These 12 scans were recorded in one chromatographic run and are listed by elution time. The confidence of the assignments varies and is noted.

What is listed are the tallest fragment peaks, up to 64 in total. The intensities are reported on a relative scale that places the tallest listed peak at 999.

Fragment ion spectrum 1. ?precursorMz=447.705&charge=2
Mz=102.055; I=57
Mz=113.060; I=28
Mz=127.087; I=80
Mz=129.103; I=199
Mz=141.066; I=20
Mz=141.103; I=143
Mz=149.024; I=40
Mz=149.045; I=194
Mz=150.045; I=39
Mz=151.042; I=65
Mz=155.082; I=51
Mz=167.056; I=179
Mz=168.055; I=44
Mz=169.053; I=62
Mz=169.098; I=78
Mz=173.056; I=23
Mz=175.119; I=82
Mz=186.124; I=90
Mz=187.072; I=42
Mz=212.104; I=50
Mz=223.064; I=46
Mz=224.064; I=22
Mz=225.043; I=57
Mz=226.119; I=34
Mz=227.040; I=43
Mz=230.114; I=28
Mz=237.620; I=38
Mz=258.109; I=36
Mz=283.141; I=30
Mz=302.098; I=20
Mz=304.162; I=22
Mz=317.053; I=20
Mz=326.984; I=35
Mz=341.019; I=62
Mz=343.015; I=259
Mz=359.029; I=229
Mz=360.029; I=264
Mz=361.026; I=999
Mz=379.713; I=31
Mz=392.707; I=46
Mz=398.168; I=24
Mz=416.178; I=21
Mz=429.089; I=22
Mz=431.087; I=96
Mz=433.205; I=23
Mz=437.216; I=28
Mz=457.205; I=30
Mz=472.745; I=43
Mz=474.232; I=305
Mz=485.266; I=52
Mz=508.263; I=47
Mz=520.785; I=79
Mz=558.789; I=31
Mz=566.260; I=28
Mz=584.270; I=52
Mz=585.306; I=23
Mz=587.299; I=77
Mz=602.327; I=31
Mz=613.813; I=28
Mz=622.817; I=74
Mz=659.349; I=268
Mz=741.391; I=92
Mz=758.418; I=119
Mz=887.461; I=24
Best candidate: M(ox)SNIEER (confidence 25%) / something unlisted (confidence 75%)
Precursor neutral mass: 893.395 Da
Peak labels: imm(E) = 102.055; y1 = 175.119; y2 = 304.162; y3-17 = 416.178; y3 = 433.205

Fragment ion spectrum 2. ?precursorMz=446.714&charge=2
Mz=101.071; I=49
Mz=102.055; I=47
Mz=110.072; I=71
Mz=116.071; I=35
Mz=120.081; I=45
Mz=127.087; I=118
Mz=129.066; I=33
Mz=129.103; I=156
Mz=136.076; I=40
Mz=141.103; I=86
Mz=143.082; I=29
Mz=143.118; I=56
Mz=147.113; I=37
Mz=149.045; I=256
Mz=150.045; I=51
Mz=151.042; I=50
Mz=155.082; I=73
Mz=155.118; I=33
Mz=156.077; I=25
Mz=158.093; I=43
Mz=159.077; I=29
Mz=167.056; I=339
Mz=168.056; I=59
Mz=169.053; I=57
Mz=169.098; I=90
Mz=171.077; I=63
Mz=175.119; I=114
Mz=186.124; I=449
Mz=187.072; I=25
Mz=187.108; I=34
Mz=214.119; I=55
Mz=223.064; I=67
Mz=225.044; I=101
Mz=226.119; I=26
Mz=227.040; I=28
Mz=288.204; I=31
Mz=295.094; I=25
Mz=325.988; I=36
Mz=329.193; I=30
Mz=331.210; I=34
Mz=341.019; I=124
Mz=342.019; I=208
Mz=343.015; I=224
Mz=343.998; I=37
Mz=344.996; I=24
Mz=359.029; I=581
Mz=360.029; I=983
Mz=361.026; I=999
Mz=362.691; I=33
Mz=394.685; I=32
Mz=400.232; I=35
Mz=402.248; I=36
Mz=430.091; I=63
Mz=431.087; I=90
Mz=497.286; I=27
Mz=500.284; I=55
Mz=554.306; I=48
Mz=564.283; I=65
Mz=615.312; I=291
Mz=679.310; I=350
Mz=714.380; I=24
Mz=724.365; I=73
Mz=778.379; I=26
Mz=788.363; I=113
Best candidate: NVDEM(ox)LR (confidence 85%) / something unlisted (confidence 15%)
Chemical formula: C35H61N11O14S | Matched intensity: 20% | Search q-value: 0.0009 | Precursor neutral mass: 891.413 Da
Peak labels: imm(E) = 102.055; y1-17 = 158.093; y1 = 175.119; a2 = 186.124; b2 = 214.119; y2 = 288.204; y4-64 = 500.284; y4 = 564.283; y5-64 = 615.312; y5 = 679.310; y6-64 = 714.380; y6 = 778.379

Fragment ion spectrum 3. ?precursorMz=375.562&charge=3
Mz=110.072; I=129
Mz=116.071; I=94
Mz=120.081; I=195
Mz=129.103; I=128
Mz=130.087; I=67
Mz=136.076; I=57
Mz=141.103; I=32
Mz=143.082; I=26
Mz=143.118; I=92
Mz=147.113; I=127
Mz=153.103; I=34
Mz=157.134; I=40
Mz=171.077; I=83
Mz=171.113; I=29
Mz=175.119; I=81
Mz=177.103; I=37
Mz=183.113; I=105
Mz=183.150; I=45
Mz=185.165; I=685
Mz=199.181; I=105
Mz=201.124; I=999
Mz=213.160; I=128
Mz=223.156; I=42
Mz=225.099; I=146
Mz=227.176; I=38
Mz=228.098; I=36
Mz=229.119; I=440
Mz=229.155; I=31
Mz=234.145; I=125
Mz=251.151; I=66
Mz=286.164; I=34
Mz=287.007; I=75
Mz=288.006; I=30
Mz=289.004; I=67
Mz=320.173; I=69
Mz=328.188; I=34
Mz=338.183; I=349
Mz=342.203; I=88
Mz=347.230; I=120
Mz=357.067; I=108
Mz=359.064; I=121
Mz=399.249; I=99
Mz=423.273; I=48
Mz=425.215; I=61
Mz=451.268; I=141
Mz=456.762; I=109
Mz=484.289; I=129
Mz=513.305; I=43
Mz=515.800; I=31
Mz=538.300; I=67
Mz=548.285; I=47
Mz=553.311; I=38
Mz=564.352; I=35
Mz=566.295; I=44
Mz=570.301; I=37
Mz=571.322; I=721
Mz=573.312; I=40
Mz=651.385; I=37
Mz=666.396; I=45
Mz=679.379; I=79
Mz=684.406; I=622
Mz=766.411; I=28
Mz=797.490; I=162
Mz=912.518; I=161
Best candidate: VLDLIAH(ox)ISK (confidence 25%) / something unlisted (confidence 75%)
Precursor neutral mass: 1123.664 Da
Peak labels: imm(H) = 110.072; y1-18 = 129.103; y1-17 = 130.087; y1 = 147.113; int IS-18 = 183.113; a2 = 185.165; int LI-28 = 199.181; int IS = 201.124; b2 = 213.160; int AH(ox) = 225.099; int LI = 227.176; int LD = 229.119; y2 = 234.145; y5^2 = 286.164; b3 = 328.188; int IAH(ox) = 338.183; int LDL = 342.203; y3 = 347.230; y7^2 = 399.249; int AH(ox)IS = 425.215; int LIAH(ox) = 451.268; y8^2 = 456.762; y9^2 = 513.305; y5-18 = 553.311; y5 = 571.322; y6-18 = 666.396; y6 = 684.406; y7 = 797.490; y8 = 912.518

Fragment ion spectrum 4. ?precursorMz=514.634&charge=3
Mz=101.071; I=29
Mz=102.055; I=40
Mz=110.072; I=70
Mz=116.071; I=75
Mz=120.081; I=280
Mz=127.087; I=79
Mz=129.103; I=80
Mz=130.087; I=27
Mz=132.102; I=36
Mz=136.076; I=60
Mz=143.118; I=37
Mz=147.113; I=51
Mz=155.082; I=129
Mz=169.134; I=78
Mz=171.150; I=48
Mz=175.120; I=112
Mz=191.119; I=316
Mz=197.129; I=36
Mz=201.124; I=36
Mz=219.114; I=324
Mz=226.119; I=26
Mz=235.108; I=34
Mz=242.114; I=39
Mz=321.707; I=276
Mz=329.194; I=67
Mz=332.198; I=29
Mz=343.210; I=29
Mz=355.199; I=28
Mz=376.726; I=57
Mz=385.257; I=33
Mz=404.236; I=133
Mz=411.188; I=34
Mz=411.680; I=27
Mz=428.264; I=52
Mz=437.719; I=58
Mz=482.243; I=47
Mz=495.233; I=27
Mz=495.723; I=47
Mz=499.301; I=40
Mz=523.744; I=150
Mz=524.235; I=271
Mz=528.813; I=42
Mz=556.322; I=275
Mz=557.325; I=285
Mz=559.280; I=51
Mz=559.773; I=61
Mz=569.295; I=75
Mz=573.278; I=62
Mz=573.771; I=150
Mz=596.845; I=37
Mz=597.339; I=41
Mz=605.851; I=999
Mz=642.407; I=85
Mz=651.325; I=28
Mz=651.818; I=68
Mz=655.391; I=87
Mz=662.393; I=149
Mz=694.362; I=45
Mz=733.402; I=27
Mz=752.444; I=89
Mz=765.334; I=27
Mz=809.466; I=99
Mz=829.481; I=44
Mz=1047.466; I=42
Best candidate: AFLPGSLVDVRP(ox)VR (confidence 35%) / something unlisted (confidence 65%)
Precursor neutral mass: 1540.880 Da
Peak labels: imm(F) = 120.081; int PG-28 = 127.087; int PG = 155.082; y1 = 175.120; a2 = 191.119; int SL = 201.124; b2 = 219.114; int PGS = 242.114; y5^2 = 321.707; b3 = 332.198; int LPGS = 355.199; y11^3 = 404.236; y9^2 = 528.813; y10^2 = 557.325; int PGSLVD = 569.295; y11-18^2 = 596.845; y11-17^2 = 597.339; y11^2 = 605.851; y5 = 642.407; y12^2 = 662.393

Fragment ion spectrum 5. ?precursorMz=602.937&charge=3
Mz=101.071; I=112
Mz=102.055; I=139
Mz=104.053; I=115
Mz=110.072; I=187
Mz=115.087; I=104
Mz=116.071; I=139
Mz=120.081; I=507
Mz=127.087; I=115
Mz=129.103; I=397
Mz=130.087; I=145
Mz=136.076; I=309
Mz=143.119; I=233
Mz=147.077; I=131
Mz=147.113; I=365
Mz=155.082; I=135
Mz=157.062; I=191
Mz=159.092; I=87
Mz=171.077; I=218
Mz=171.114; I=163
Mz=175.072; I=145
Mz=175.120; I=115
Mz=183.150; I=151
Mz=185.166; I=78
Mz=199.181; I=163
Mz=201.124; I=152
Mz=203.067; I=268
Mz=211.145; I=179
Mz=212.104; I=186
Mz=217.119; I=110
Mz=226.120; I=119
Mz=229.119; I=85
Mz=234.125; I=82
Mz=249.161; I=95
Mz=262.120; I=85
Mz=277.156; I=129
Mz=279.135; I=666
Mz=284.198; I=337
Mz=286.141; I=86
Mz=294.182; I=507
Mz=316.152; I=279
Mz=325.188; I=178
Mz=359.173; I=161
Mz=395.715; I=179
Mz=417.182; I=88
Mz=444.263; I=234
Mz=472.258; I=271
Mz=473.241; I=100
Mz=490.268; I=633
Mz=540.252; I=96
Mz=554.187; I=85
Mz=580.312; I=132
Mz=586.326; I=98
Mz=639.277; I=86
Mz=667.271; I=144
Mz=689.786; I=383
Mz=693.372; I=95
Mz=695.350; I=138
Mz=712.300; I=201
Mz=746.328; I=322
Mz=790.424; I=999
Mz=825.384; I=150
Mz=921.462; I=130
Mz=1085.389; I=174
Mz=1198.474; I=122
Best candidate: SDILGDEDHLGDMDFK (confidence 99%)
Chemical formula: C76H115N19O30S | Matched intensity: 37% | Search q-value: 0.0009 | Precursor neutral mass: 1805.789 Da
Peak labels: imm(E) = 102.055; imm(M) = 104.053; imm(H) = 110.072; imm(F) = 120.081; y1-18 = 129.103; y1-17 = 130.087; y1 = 147.113; a2 = 175.072; b2 = 203.067; y2-17 = 277.156; int ILG = 284.198; int LGD = 286.141; y2 = 294.182; b3 = 316.152; int LGDM = 417.182; y4 = 540.252; y12^2 = 689.786; y6 = 712.300; y13^2 = 746.328; y7 = 825.384

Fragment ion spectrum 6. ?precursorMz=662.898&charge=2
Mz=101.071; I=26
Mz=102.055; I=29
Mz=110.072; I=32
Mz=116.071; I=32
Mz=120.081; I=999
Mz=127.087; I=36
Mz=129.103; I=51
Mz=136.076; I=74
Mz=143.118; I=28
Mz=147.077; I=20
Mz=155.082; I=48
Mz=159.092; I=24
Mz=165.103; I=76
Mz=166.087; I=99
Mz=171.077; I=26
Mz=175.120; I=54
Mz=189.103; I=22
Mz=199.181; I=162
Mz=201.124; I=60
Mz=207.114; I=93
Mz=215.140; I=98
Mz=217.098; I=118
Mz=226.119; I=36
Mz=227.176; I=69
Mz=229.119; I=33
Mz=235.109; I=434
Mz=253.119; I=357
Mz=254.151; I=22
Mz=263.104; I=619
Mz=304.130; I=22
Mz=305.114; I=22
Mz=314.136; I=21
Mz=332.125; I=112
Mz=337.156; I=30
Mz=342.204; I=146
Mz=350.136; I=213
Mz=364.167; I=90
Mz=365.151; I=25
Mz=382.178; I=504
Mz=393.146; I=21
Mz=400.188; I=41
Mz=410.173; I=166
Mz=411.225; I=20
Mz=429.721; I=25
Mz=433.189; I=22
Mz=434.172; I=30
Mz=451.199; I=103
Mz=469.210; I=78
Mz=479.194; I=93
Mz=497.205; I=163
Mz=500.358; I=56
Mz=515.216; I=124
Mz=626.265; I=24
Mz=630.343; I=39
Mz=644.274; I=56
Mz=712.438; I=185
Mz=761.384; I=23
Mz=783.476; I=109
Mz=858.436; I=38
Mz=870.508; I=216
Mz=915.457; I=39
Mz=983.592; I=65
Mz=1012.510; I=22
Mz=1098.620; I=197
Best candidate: no reliable match
Precursor neutral mass: 1323.781 Da

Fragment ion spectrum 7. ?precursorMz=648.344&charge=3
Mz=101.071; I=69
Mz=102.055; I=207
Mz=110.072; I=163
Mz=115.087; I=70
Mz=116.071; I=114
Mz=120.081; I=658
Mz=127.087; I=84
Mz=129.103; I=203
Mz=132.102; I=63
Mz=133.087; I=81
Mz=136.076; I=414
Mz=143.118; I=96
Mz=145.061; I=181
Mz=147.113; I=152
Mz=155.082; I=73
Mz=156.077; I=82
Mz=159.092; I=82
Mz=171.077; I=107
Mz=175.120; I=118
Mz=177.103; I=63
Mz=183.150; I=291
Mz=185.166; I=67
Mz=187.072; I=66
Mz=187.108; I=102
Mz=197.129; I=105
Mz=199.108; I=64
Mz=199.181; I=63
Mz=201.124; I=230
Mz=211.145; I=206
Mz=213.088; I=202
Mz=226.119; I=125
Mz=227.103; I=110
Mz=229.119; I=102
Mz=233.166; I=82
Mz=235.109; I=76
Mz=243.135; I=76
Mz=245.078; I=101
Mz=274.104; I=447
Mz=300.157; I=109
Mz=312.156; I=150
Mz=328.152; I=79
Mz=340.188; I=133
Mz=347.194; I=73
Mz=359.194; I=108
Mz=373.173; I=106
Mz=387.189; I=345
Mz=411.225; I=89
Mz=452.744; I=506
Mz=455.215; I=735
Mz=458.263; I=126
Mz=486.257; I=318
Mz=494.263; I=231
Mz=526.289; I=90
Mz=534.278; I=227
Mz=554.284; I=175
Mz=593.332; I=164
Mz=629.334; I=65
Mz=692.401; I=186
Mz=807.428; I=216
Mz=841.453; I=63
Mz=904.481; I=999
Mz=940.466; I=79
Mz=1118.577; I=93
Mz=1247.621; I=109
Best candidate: SGEIVPIEDVPDVVFAEK (confidence 99%)
Chemical formula: C88H139N19O30 | Matched intensity: 71% | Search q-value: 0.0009 | Precursor neutral mass: 1942.010 Da
Peak labels: imm(E) = 102.055; imm(F) = 120.081; y1-18 = 129.103; b2 = 145.061; y1 = 147.113; int PI-28 = 183.150; int GE = 187.072; int VP = 197.129; int PI = 211.145; int PD = 213.088; int EI = 243.135; int ED = 245.078; b3 = 274.104; int GEI = 300.157; int DVP = 312.156; int PIE = 340.188; y3 = 347.194; a4 = 359.194; b4 = 387.189; int VPDV = 411.225; y8^2 = 452.744; int PIED = 455.215; a5 = 458.263; b5 = 486.257; y4 = 494.263; int PIEDV = 554.284; y5 = 593.332; int PDVVFA = 629.334; y6 = 692.401; y7 = 807.428; y8 = 904.481; b9 = 940.466; y10 = 1118.577; y11 = 1247.621

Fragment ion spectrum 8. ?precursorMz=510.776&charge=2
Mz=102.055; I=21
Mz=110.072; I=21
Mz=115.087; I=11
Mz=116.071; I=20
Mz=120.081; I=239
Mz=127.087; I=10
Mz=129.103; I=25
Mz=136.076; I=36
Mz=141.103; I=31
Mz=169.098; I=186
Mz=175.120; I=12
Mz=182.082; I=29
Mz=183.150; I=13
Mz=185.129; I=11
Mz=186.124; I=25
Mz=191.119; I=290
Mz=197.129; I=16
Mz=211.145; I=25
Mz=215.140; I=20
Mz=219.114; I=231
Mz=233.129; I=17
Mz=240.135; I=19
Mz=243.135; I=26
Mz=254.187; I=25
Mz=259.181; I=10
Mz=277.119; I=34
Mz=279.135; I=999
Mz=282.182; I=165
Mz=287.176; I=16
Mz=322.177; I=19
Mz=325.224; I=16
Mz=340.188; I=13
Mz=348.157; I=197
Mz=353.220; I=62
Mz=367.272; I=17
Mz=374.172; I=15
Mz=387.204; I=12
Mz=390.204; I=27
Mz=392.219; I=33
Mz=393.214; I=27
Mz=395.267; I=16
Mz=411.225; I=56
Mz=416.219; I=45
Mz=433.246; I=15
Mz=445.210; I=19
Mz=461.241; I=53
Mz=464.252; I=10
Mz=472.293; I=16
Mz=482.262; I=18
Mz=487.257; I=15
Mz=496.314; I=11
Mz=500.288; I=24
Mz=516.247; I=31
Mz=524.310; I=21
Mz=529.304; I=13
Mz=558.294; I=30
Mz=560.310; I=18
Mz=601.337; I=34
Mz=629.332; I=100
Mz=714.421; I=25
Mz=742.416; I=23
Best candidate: AFELPALPY (confidence 99%)
Chemical formula: C51H73N9O13 | Matched intensity: 84% | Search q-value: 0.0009 | Precursor neutral mass: 1019.537 Da
Peak labels: imm(E) = 102.055; imm(F) = 120.081; imm(Y) = 136.076; int PA-28 = 141.103; int PA = 169.098; y1 = 182.082; int LP-28 = 183.150; int AL = 185.129; a2 = 191.119; int LP = 211.145; int EL-28 = 215.140; b2 = 219.114; int EL = 243.135; int FE = 277.119; y2 = 279.135; int LPA = 282.182; int ELP-18 = 322.177; int ELP = 340.188; b3 = 348.157; int FEL = 390.204; y3 = 392.219; int LPAL = 395.267; int ELPA = 411.225; a4 = 433.246; b4 = 461.241; int FELP = 487.257; b5 = 558.294; y5 = 560.310; a6 = 601.337; b6 = 629.332; a7 = 714.421; b7 = 742.416

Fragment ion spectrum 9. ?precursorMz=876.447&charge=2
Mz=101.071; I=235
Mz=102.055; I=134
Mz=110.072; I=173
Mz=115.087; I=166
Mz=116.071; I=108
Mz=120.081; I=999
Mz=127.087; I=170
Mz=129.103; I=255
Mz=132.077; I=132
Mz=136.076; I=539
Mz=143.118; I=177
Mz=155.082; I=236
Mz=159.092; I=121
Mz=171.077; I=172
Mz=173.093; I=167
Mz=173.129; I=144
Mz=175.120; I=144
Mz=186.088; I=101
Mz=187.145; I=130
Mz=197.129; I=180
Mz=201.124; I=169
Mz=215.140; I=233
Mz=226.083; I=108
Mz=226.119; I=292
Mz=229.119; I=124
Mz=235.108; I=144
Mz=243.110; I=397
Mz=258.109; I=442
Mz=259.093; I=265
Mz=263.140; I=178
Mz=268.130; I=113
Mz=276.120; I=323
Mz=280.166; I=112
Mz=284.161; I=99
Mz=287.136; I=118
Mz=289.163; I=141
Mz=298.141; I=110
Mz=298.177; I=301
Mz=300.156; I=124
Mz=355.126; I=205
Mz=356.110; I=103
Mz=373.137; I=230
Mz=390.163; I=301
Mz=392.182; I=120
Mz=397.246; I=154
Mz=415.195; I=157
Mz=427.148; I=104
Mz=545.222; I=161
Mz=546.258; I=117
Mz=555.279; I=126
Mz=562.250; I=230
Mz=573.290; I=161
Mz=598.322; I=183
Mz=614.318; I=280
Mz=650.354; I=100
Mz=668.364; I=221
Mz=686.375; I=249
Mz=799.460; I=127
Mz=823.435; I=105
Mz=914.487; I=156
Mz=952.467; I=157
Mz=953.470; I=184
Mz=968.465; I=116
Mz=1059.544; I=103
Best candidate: ITTVQ(deam)AAIDYITANQE (confidence 85%) / something unlisted (confidence 15%)
Chemical formula: C76H122N18O29 | Matched intensity: 42% | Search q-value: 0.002 | Precursor neutral mass: 1750.879 Da
Peak labels: imm(Q) = 101.071; imm(E) = 102.055; imm(Y) = 136.076; a2 = 187.145; b2-18 = 197.129; b2 = 215.140; y2-18 = 258.109; y2-17 = 259.093; y2 = 276.120; int TAN = 287.136; b3-18 = 298.177; int VQ(deam)A = 300.156; y3-17 = 373.137; y3 = 390.163; int IDY = 392.182; b4-18 = 397.246; int TANQ = 415.195; y5-17 = 545.222; y5 = 562.250; b7-18 = 668.364; b7 = 686.375; b8 = 799.460; b9 = 914.487; b10-18 = 1059.544

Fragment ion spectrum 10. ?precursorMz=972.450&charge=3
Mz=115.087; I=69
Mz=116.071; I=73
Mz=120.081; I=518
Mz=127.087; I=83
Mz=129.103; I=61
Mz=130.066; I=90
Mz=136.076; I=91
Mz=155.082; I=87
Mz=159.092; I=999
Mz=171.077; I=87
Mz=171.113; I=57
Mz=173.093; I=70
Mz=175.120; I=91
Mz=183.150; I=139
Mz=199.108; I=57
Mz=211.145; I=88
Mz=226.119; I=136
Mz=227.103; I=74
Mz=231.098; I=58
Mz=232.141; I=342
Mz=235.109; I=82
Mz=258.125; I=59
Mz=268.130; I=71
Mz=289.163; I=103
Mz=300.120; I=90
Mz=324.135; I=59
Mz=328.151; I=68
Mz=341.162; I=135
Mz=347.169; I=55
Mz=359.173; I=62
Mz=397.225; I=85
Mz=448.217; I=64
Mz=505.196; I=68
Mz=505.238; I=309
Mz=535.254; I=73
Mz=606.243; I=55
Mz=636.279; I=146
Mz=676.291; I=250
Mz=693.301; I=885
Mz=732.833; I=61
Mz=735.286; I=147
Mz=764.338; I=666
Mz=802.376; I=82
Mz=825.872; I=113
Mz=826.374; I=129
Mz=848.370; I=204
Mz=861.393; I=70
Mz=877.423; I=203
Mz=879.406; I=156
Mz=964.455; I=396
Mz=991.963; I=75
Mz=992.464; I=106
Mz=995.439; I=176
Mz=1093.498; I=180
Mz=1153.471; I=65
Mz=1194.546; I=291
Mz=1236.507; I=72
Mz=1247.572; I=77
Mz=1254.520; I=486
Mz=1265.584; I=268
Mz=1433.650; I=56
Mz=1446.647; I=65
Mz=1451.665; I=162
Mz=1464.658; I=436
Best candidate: TPEYDELFSGDPIWATESIAGMGVDGR isolated at M+2 (confidence 85%) / something unlisted (confidence 15%)
Chemical formula: C128H189N31O45S | Matched intensity: 40% | Precursor neutral mass: 2914.328 Da (M+2 peak)
Peak labels: imm(F) = 120.081; imm(Y) = 136.076; imm(W) = 159.092; a2 = 171.113; y1 = 175.120; b2 = 199.108; y2 = 232.141; b3 = 328.151; int WAT-18 = 341.162; y3 = 347.169; int WAT = 359.173; int PIW = 397.225; int PEYD = 505.196; b5 = 606.243; b6 = 735.286; b7 = 848.370; b8 = 995.439; b11-18 = 1236.507; b11 = 1254.520; b13-18 = 1446.647; b13 = 1464.658

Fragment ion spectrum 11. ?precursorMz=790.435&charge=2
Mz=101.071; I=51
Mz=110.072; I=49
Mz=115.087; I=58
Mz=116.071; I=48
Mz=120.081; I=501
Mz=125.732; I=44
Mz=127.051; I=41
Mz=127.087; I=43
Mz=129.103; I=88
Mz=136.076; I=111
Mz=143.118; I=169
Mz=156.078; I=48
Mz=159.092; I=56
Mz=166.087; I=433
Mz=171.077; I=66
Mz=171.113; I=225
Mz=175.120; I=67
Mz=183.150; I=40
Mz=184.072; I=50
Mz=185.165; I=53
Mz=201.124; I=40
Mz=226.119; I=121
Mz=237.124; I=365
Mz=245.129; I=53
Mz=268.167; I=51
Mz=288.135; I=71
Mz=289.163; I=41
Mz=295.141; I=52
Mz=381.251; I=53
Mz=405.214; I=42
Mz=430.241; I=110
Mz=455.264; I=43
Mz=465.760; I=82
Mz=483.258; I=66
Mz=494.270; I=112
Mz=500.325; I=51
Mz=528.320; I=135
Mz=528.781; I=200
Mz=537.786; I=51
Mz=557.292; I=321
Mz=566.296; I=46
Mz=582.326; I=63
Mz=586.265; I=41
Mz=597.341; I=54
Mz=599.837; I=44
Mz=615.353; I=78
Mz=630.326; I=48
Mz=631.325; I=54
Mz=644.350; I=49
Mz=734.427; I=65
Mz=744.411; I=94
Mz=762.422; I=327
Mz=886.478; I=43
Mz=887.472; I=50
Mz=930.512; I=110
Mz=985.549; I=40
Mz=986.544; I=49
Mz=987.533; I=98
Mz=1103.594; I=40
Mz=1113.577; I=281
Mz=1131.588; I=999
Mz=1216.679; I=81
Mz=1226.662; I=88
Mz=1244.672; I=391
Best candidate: FPIGISFPAGSGLVAF (confidence 95%)
Chemical formula: C78H114N16O19 | Matched intensity: 67% | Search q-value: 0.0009 | Precursor neutral mass: 1578.855 Da
Peak labels: imm(F) = 120.081; int IG-28 = 143.118; y1 = 166.087; int IG = 171.113; int IS = 201.124; int PAG = 226.119; y2 = 237.124; b2 = 245.129; int PIG = 268.167; int PIGI = 381.251; int GISF = 405.214; int PAGSGL = 483.258; a5 = 500.325; b5 = 528.320; b6-18 = 597.341; b6 = 615.353; a7 = 734.427; b7-18 = 744.411; b7 = 762.422; b9 = 930.512; b10 = 987.533; a12 = 1103.594; b12-18 = 1113.577; b12 = 1131.588; a13 = 1216.679; b13-18 = 1226.662; b13 = 1244.672

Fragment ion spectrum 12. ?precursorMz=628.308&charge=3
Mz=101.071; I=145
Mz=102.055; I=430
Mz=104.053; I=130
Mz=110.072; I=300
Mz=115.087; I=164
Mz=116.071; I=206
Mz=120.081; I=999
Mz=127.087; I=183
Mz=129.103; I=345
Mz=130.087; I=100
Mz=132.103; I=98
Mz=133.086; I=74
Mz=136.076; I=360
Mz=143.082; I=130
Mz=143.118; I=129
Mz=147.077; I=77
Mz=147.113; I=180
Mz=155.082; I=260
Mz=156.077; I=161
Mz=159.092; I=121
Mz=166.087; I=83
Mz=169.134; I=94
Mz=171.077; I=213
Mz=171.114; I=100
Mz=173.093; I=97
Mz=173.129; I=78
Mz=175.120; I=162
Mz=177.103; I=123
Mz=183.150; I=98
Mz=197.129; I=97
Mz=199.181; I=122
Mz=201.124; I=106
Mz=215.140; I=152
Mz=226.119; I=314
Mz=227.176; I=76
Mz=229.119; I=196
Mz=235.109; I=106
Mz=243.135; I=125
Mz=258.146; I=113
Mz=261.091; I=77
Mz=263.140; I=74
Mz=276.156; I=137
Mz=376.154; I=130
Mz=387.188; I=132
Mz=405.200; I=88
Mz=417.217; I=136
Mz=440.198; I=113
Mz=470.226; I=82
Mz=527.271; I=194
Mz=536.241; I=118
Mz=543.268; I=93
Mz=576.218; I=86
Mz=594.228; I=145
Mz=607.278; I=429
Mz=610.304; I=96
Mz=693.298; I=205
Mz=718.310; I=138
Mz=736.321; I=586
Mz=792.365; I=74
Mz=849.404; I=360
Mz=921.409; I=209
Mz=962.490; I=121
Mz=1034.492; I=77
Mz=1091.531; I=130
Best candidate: MSVM(ox)EVVELIEAMEEK (confidence 55%) / M(ox)SVMEVVELIEAMEEK (confidence 30%)
Precursor neutral mass: 1881.902 Da
Peak labels, taking the likeliest candidate: imm(E) = 102.055; imm(M) = 104.053; y1-18 = 129.103; y1-17 = 130.087; y1 = 147.113; y2-18 = 258.146; y2 = 276.156; int VM(ox)E = 376.154; y3-18 = 387.188; y3 = 405.200; y4 = 536.241; b5-18 = 576.218; b5 = 594.228; y5 = 607.278; b6 = 693.298; y6-18 = 718.310; y6 = 736.321; b7 = 792.365; y7 = 849.404; b8 = 921.409; y8 = 962.490; b9 = 1034.492; y9 = 1091.531

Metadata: The enzyme used for digestion was trypsin. Data were collected with HCD fragmentation on Orbitrap Exploris 480.